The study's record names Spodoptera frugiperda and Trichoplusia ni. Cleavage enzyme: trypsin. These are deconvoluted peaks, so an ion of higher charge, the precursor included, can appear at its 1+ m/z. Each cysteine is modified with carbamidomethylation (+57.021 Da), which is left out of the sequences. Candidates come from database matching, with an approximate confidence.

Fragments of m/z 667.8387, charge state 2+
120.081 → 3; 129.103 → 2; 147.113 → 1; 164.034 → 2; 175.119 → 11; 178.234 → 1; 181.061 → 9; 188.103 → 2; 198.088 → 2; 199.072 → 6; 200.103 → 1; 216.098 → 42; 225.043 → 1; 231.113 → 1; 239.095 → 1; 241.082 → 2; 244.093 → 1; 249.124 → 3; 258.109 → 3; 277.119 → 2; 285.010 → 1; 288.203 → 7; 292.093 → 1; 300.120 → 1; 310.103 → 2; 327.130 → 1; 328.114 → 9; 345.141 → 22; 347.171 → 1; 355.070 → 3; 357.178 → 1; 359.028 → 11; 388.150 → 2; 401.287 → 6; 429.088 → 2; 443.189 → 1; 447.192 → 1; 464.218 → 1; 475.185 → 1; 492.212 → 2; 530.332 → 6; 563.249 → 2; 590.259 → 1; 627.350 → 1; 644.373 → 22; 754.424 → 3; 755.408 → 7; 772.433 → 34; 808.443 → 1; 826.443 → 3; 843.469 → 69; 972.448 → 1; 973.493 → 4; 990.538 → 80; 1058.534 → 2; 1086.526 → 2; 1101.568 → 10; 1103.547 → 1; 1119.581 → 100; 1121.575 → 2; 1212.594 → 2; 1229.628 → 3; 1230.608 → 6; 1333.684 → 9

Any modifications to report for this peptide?
No reportable modification.

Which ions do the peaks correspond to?
175.119 y1+
288.203 y2+
401.287 y3+
530.332 y4+
644.373 y5+
772.433 y6+
843.469 y7+
990.538 y8+
1119.581 y9+
216.098 b2+
345.141 b3+
492.212 b4+
563.249 b5+
627.350 y5-NH3+
754.424 y6-H2O+
755.408 y6-NH3+
826.443 y7-NH3+
1101.568 y9-H2O+
1229.628 y10-H2O+
1230.608 y10-NH3+
198.088 b2-H2O+
199.072 b2-NH3+
327.130 b3-H2O+
328.114 b3-NH3+
475.185 b4-NH3+
188.103 a2+
464.218 a4+
200.103 int. AQ
244.093 int. NE
249.124 int. EF-CO
258.109 int. QE
277.119 int. EF
347.171 int. FAQ
357.178 int. NEI
443.189 int. AQNE
120.081 F immonium

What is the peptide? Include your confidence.
#1 SQEFAQNEIIR	almost certain

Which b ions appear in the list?
b2, b3, b4 and b5.

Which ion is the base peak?
m/z 1119.581: y9+, the last 9 residues (EFAQNEIIR), charge 1+.

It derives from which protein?
Unconventional myosin-Va isoform X1 (LOC113499869, A0A7E5W6V9, Trichoplusia ni), residues 1357 to 1367.